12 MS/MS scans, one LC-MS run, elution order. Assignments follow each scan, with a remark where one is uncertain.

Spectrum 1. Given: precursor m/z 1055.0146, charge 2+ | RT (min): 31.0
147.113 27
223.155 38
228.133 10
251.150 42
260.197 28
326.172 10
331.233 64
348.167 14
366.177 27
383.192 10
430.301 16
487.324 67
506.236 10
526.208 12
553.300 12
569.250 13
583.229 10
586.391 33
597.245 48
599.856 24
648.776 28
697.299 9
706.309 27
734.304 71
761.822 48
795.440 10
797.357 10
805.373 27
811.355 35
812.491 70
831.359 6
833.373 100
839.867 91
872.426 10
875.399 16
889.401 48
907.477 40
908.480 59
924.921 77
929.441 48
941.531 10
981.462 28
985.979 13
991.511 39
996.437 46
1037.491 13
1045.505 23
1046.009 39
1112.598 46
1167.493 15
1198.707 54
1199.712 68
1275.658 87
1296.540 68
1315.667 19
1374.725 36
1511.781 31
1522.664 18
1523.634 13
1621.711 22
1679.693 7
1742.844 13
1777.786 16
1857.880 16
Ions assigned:
147.113: y1 +K
260.197: y2 +L
331.233: y3 +A
430.301: y4 +V
487.324: y5 +G
586.391: y6 +V
812.491: y8 +PE
941.531: y9 +E
1112.598: y11 +GN
1275.658: y12 +Y
1374.725: y13 +V
1511.781: y14 +H
1742.844: y16 +C(cam)A
1857.880: y17 +D
929.441: y17^2+
985.979: y18^2+ +I
251.150: b2 +HI
366.177: b3 +D
526.208: b4 +C(cam)
597.245: b5 +A
734.304: b6 +H
833.373: b7 +V
996.437: b8 +Y
1167.493: b10 +GN
1296.540: b11 +E
648.776: b11^2+
697.299: b12^2+ +P
761.822: b13^2+ +E
1621.711: b14 +V
811.355: b14^2+
839.867: b15^2+ +G
1777.786: b16 +V
889.401: b16^2+
924.921: b17^2+ +A
981.462: b18^2+ +L
348.167: b3-H2O
831.359: b15-NH3^2+
223.155: a2
569.250: a5
706.309: a6
805.373: a7
1045.505: precursor-H2O^2+
1046.009: precursor-NH3^2+
228.133: internal-GVA
326.172: internal-PEV
383.192: internal-PEVG
553.300: internal-PEVGVA
Possible identities:
1. HIDC(cam)AHVYGNEPEVGVALK as its M+1 isotope (prob. 99%)

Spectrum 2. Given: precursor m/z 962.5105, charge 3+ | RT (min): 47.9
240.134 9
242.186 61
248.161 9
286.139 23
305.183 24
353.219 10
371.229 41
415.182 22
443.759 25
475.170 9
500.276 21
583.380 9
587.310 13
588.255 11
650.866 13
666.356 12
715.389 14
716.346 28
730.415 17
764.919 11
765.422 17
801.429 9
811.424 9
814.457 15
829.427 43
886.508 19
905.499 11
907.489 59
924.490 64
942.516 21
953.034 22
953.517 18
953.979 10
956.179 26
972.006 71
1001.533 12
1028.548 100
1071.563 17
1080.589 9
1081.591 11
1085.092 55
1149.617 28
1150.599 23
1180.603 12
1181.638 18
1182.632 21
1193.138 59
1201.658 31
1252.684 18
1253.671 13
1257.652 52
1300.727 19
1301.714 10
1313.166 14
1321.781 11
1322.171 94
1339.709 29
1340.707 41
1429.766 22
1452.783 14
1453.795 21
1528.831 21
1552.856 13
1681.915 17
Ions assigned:
248.161: y2 +TK
305.183: y3 +G
730.415: y8
886.508: y9 +R
443.759: y9^2+
1001.533: y10 +D
1201.658: y12 +SI
1300.727: y13 +V
650.866: y13^2+
1429.766: y14 +E
715.389: y14^2+
1528.831: y15 +V
764.919: y15^2+
814.457: y16^2+ +V
907.489: y18^2+ +GE
972.006: y19^2+ +E
1028.548: y20^2+ +I
1085.092: y21^2+ +I
1149.617: y22^2+ +E
1193.138: y23^2+ +S
1257.652: y24^2+ +E
1322.171: y25^2+ +E
242.186: b2 +IK
371.229: b3 +E
500.276: b4 +E
587.310: b5 +S
716.346: b6 +E
829.427: b7 +I
942.516: b8 +I
1071.563: b9 +E
1313.166: y25-H2O^2+
353.219: b3-H2O
811.424: b7-H2O
956.179: precursor-H2O^3+
286.139: internal-GEV
415.182: internal-EGEV
475.170: internal-EESE
765.422: y15^2+ 13C
Possible identities:
1. IKEESEIIEGEVVEVSIDRPATGVGTK as its M+1 isotope (prob. 99%)

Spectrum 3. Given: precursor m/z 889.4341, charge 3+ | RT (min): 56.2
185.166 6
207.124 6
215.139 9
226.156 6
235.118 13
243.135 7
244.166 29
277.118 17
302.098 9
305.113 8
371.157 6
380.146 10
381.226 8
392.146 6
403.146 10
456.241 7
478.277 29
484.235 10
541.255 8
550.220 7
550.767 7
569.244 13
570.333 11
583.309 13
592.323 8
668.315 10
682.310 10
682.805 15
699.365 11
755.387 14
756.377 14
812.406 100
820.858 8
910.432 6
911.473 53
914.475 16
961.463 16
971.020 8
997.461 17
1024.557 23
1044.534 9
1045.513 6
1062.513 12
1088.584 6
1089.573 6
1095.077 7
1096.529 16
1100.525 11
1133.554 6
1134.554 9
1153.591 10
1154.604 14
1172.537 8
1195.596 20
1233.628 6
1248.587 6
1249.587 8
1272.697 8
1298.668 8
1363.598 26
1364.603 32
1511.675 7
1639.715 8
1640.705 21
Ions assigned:
244.166: y2 +PK
381.226: y3 +H
478.277: y4 +P
592.323: y5 +N
755.387: y6 +Y
812.406: y7 +G
911.473: y8 +V
456.241: y8^2+
1024.557: y9 +L
1153.591: y10 +E
570.333: b5
699.365: b6 +E
961.463: b8 +DF
1062.513: b9 +T
1133.554: b10 +A
1248.587: b11 +D
1363.598: b12 +D
682.310: b12^2+
1639.715: b14 +FE
226.156: y2-H2O
207.124: internal-PH-CO
215.139: internal-IE-CO
235.118: internal-PH
243.135: internal-IE
277.118: internal-FE
302.098: internal-ADD
392.146: internal-EDF
403.146: internal-TADD
1134.554: b10 13C
1154.604: y10 13C
1249.587: b11 13C
1364.603: b12 13C
1640.705: b14 13C
Possible identities:
1. KVDNIEDFTADDFELVGYNPHPK as its M+3 isotope (prob. 90%)

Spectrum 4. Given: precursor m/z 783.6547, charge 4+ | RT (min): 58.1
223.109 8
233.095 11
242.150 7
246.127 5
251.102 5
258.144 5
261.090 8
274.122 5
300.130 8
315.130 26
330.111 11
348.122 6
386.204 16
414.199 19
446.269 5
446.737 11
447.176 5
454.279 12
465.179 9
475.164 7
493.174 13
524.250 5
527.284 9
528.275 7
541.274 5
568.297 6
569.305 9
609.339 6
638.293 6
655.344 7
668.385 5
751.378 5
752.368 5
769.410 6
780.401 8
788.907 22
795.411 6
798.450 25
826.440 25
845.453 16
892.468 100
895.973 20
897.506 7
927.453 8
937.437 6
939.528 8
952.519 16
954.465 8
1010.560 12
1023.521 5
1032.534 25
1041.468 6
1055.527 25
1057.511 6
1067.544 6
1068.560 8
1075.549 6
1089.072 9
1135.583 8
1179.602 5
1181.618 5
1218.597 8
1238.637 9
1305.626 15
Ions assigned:
454.279: y4
569.305: y5 +D
826.440: y8 +GTV
939.528: y9 +I
1010.560: y10 +A
788.907: y16^2+
845.453: y17^2+ +L
895.973: y18^2+ +T
952.519: y19^2+ +L
1032.534: y20^2+ +C(cam)
1089.072: y21^2+ +I
1238.637: y24^2+ +NGQ
315.130: b3 +AEN
414.199: b4 +V
527.284: b5 +L
655.344: b6 +Q
954.465: b9 +NGQ
1067.544: b10 +I
780.401: y16-NH3^2+
1023.521: y20-H2O^2+
751.378: b7-H2O
752.368: b7-NH3
937.437: b9-NH3
386.204: a4
242.150: internal-LQ
246.127: internal-IC(cam)-CO
258.144: internal-GTV
274.122: internal-IC(cam)
300.130: internal-QNG
Possible identities:
1. AENVLQNGQIC(cam)LTLGGDHSIAIGTVDAHVK as its M+1 isotope (prob. 99%)

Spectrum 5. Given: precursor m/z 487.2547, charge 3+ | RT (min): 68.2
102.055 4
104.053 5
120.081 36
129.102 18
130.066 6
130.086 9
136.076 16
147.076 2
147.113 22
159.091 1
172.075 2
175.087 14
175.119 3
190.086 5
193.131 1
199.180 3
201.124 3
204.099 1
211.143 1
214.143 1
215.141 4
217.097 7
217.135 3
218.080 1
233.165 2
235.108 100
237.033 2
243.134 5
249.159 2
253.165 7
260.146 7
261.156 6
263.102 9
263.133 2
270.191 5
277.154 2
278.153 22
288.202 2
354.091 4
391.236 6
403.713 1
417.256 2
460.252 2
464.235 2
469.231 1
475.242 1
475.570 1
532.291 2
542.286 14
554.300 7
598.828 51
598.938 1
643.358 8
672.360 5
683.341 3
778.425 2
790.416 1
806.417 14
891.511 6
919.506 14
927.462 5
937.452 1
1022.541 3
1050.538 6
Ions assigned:
147.113: y1 +K
278.153: y2 +M
391.236: y3 +I
554.300: y4 +Y
683.341: y5 +E
927.462: y7 +PF
464.235: y7^2+
542.286: y8^2+ +R
598.828: y9^2+ +L
672.360: y10^2+ +F
263.102: b2 +DF
532.291: b4 +LR
129.102: y1-H2O
130.086: y1-NH3
235.108: a2
249.159: internal-YI-CO
270.191: internal-LR
277.154: internal-YI
102.055: imm. E
104.053: imm. M
120.081: imm. F
136.076: imm. Y
Possible identities:
1. DFLRPFEYIMK as its M+1 isotope (prob. 99%)

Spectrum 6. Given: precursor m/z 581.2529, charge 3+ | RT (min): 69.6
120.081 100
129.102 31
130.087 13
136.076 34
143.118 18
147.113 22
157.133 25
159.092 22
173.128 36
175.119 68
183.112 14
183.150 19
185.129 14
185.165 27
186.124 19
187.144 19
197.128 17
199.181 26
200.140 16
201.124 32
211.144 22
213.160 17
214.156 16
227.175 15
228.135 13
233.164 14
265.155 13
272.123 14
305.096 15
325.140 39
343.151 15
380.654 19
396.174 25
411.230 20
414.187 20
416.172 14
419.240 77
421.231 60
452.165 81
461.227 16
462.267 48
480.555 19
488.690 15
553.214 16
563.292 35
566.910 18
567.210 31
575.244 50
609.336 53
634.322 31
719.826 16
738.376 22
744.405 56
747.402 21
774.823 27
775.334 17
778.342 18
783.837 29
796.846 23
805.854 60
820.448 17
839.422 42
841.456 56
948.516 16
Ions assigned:
175.119: y1 +R
462.267: y4 +SSI
609.336: y5 +F
738.376: y6 +E
839.422: y7 +T
719.826: y12^2+
805.854: y14^2+ +GD
796.846: y14-H2O^2+
575.244: precursor-H2O^3+
120.081: imm. F
Possible identities:
1. MGDFSVIDTEFSSIR + a calcium ion in place of two protons (+37.947 Da) (site open) (prob. 90%)

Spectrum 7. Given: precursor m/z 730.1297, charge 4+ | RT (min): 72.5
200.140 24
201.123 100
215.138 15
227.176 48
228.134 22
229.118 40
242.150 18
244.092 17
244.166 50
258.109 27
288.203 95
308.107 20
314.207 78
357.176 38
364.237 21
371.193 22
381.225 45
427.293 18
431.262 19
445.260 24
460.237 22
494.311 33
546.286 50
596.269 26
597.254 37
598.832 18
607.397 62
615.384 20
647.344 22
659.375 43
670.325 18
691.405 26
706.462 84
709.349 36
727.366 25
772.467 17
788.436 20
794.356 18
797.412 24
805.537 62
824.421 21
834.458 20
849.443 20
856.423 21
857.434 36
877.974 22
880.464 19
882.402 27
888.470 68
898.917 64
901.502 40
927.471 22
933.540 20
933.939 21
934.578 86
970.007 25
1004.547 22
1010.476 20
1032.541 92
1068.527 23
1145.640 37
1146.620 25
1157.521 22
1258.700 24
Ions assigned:
244.166: y2 +PK
381.225: y3 +H
494.311: y4 +L
607.397: y5 +L
706.462: y6 +V
805.537: y7 +V
934.578: y8 +E
877.974: y15^2+
849.443: y21^3+
258.109: b2 +QE
371.193: b3 +L
727.366: b6 +QDI
596.269: b5-H2O
597.254: b5-NH3
709.349: b6-H2O
856.423: b7-H2O
357.176: internal-LQD
364.237: internal-LLH
857.434: b7-H2O 13C
Possible identities:
1. QELQDIFC(cam)KPYEGFQVEVVLLHPK as its M+1 isotope (prob. 90%)

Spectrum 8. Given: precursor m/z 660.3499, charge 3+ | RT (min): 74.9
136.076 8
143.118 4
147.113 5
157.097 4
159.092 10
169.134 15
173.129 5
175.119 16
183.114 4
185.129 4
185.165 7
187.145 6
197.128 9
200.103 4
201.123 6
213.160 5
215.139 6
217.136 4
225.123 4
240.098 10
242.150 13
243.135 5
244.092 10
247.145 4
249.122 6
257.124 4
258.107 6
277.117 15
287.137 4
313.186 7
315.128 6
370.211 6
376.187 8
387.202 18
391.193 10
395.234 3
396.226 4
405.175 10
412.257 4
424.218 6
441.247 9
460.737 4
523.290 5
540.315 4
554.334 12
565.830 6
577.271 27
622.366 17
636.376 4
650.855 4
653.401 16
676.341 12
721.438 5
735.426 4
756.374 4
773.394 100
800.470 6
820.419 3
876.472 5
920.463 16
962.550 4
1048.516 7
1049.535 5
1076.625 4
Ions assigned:
175.119: y1 +R
391.193: y3 +SE
577.271: y4 +W
676.341: y5 +V
773.394: y6 +P
387.202: y6^2+
920.463: y7 +F
460.737: y7^2+
1048.516: y8 +Q
242.150: b2 +LQ
370.211: b3 +Q
441.247: b4 +A
554.334: b5 +L
653.401: b6 +V
800.470: b7 +F
287.137: y2-NH3
756.374: y6-NH3
225.123: b2-NH3
424.218: b4-NH3
636.376: b6-NH3
169.134: internal-PV-CO
185.129: internal-AL
185.165: internal-LV-CO
197.128: internal-PV
200.103: internal-QA
213.160: internal-LV
240.098: internal-EQ-H2O
247.145: internal-VF
249.122: internal-FE-CO
257.124: internal-QQ
258.107: internal-EQ
277.117: internal-FE
313.186: internal-QAL
376.187: internal-VFE
405.175: internal-FEQ
412.257: internal-QALV
159.092: imm. W
Possible identities:
1. LQQALVFEQFPVWSER as its M+2 isotope (prob. 99%)

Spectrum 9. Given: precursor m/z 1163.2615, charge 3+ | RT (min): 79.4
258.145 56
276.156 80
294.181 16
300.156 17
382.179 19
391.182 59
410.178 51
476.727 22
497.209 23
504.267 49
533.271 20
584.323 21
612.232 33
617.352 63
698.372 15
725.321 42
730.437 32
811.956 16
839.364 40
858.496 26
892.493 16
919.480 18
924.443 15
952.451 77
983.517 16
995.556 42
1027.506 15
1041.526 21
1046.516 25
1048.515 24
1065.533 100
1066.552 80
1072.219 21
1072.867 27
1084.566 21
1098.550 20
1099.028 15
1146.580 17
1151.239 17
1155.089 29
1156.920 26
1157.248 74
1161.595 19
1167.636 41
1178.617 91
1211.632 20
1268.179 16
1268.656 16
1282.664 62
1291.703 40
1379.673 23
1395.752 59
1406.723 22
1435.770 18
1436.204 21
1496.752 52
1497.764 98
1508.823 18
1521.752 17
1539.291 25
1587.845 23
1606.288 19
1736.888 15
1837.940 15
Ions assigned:
276.156: y2 +EK
391.182: y3 +D
504.267: y4 +L
617.352: y5 +L
730.437: y6 +I
858.496: y7 +Q
995.556: y8 +H
1167.636: y10 +TA
584.323: y10^2+
1282.664: y11 +D
1395.752: y12 +L
698.372: y12^2+
1508.823: y13 +L
811.956: y14^2+ +N
1837.940: y16 +TN
919.480: y16^2+
983.517: y17^2+ +Q
1098.550: y19^2+ +DD
1155.089: y20^2+ +L
1211.632: y21^2+ +I
1268.179: y22^2+ +L
1539.291: y27^2+
1072.219: y28^3+ +H
410.178: b4
497.209: b5 +S
612.232: b6 +D
725.321: b7 +I
839.364: b8 +N
952.451: b9 +L
476.727: b9^2+
1065.533: b10 +L
533.271: b10^2+
1178.617: b11 +I
1291.703: b12 +L
1406.723: b13 +D
1521.752: b14 +D
1046.516: b19^2+
258.145: y2-H2O
1146.580: y20-NH3^2+
1048.515: b10-NH3
1161.595: b11-NH3
924.443: b17-NH3^2+
1156.920: precursor-H2O^3+
1157.248: precursor-NH3^3+
Possible identities:
1. NSAHSDINLLILDDQTNNLLDTAHQILLDEK as its M+1 isotope (prob. 99%)

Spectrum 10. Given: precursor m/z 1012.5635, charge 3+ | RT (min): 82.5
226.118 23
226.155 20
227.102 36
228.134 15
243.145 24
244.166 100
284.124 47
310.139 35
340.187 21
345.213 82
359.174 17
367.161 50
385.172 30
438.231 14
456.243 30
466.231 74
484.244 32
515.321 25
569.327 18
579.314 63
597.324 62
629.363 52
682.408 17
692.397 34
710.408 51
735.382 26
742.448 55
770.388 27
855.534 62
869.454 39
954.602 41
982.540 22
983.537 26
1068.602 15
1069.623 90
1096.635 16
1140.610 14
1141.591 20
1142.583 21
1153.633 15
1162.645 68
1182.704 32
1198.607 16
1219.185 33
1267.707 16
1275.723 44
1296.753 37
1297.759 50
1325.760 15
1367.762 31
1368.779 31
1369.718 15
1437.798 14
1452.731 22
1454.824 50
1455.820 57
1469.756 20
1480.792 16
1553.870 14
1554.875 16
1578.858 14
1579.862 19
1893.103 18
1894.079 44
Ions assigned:
244.166: y2 +PK
345.213: y3 +T
515.321: y5 +GL
629.363: y6 +N
742.448: y7 +I
855.534: y8 +L
954.602: y9 +V
1069.623: y10 +D
1182.704: y11 +L
1297.759: y12 +N(deam)
1368.779: y13 +A
1455.820: y14 +S
1554.875: y15 +V
1894.079: y18 +PEL
1068.602: y20^2+ +NK
1162.645: y22^2+ +GM
1219.185: y23^2+ +I
1275.723: y24^2+ +L
284.124: b3 +GPE
385.172: b4 +T
484.244: b5 +V
597.324: b6 +L
710.408: b7 +I
1140.610: b11
1578.858: b15
226.155: y2-H2O
1437.798: y14-H2O
1153.633: y22-H2O^2+
367.161: b4-H2O
466.231: b5-H2O
579.314: b6-H2O
692.397: b7-H2O
456.243: a5
569.327: a6
227.102: internal-PE
228.134: internal-IN
243.145: internal-NK
340.187: internal-PEL
1579.862: b15 13C
Possible identities:
1. GPETVLIGMNKPELVSAN(deam)LDVLINGLTPK as its M+2 isotope (prob. 65%)
2. GPETVLIGMN(deam)KPELVSANLDVLINGLTPK as its M+2 isotope (prob. 25%)

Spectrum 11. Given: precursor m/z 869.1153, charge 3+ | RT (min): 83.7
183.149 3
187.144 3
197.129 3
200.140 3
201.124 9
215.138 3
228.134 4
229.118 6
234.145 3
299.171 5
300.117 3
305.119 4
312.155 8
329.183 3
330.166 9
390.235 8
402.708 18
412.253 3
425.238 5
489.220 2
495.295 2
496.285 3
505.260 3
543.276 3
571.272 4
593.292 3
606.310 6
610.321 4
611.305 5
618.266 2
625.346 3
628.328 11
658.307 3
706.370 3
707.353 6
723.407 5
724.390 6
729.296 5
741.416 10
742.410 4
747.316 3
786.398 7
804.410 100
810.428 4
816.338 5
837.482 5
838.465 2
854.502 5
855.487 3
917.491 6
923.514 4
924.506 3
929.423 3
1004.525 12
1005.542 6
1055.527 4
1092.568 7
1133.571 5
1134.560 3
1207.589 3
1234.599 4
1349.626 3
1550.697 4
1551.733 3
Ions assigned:
234.145: y2 +SK
390.235: y4 +GV
505.260: y5 +N(deam)
606.310: y6 +T
707.353: y7 +T
804.410: y8 +P
402.708: y8^2+
917.491: y9 +I
1004.525: y10 +S
1133.571: y11 +E
1234.599: y12 +T
1349.626: y13 +D
1550.697: y16 +GGS
229.118: b2 +DL
330.166: b3 +T
628.328: b6 +LNA
741.416: b7 +L
854.502: b8 +I
786.398: y8-H2O
312.155: b3-H2O
425.238: b4-H2O
610.321: b6-H2O
611.305: b6-NH3
723.407: b7-H2O
724.390: b7-NH3
837.482: b8-NH3
923.514: b9-H2O
924.506: b9-NH3
201.124: a2
187.144: internal-LT-CO
197.129: internal-LT-H2O
200.140: internal-LN-CO
215.138: internal-LT
228.134: internal-LN
299.171: internal-LNA
329.183: internal-TLN
412.253: internal-LNAL
571.272: internal-PTTN(deam)GV
Possible identities:
1. DLTLNALISLGGSDTESIPTTN(deam)GVSK as its M+1 isotope (prob. 90%)

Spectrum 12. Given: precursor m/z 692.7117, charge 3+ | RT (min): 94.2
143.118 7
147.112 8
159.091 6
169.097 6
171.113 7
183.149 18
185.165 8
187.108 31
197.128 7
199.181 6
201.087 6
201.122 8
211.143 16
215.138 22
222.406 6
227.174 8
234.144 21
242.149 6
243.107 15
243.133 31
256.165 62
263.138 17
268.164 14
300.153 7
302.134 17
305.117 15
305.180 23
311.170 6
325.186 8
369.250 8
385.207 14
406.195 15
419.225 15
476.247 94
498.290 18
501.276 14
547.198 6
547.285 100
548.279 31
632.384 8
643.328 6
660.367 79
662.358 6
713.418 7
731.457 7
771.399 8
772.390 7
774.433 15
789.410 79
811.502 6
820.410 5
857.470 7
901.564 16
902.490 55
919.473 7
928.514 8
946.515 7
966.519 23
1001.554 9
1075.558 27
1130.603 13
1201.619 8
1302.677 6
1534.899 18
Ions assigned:
147.112: y1 +K
234.144: y2 +S
305.180: y3 +A
419.225: y4 +N
476.247: y5 +G
547.285: y6 +A
660.367: y7 +L
789.410: y8 +E
902.490: y9 +L
1001.554: y10 +V
501.276: y10^2+
1130.603: y11 +E
1201.619: y12 +A
1302.677: y13 +T
256.165: b3 +AAI
369.250: b4 +L
498.290: b5 +E
774.433: b7 +YL
946.515: b9 +TA
1075.558: b10 +E
771.399: y8-H2O
772.390: y8-NH3
643.328: y13-NH3^2+
857.470: b8-H2O
928.514: b9-H2O
197.128: internal-LT-H2O
199.181: internal-IL-CO
201.087: internal-AE
215.138: internal-LT
227.174: internal-IL
242.149: internal-LAG
243.107: internal-AGN
243.133: internal-LE
300.153: internal-AEV
302.134: internal-TAE
406.195: internal-LEY
Possible identities:
1. AAILEYLTAEVLELAGNASK (prob. 99%)

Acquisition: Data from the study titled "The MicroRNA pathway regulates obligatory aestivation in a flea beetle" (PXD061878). Sampled organism(s): Psylliodes chrysocephalus. Sample conditions: material: whole body, adult females (pool of 4). Peptides were generated by digestion with trypsin. Tandem mass spectra were obtained on Q Exactive by means of HCD fragmentation.